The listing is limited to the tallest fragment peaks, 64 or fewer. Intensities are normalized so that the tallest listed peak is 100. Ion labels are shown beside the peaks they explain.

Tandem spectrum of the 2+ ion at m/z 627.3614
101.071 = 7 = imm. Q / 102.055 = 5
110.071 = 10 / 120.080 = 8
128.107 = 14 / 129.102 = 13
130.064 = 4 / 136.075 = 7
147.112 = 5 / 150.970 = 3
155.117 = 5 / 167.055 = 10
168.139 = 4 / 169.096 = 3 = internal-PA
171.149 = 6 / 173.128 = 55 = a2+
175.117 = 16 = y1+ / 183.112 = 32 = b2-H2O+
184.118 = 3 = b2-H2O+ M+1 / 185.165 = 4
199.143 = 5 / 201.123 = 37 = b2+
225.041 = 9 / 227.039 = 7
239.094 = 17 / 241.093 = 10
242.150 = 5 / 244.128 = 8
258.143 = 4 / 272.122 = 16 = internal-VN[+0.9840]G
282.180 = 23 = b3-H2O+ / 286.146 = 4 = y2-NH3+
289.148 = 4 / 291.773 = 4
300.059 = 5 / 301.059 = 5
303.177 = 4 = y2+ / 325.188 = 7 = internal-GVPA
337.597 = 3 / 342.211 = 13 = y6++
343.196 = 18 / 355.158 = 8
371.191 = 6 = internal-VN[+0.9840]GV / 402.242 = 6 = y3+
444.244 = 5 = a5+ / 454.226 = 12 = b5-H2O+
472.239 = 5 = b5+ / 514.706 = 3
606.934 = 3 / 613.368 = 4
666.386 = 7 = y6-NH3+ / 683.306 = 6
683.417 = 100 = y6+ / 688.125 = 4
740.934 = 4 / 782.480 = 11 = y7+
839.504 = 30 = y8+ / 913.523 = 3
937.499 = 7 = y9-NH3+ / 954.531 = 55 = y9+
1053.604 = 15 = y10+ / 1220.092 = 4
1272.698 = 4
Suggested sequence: VTVN[+0.9840]GVPALVQR (99%)
Mods: deamidation on N4; Calculated mass: 1252.7139 Da; Error: -4.5 ppm; Intensity explained: 66%; Bond coverage: 8 of 11; From protein: IPT/TIG domain-containing protein (NITMOv2_2480, A0A0K2GD69); Residues: 59-70; Order not shown by the fragments: V1-T2, P7-L9

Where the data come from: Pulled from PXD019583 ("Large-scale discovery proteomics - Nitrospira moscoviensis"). Sample organism: Nitrospira moscoviensis. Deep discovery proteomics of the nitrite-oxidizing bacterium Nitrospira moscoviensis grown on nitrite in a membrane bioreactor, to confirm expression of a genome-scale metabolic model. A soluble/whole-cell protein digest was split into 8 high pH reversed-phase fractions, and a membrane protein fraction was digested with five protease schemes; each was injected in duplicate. Sample conditions: run type: fraction series; strain: M-1; genome: NZ_CP011801.1; material: cells; medium: NOB mineral salts medium with nitrite; setting: membrane bioreactor, steady state; extract: soluble protein fraction, high pH reversed-phase fractionated; fraction: high pH fraction 5. Protease: trypsin. Mass spectrometer: Q Exactive.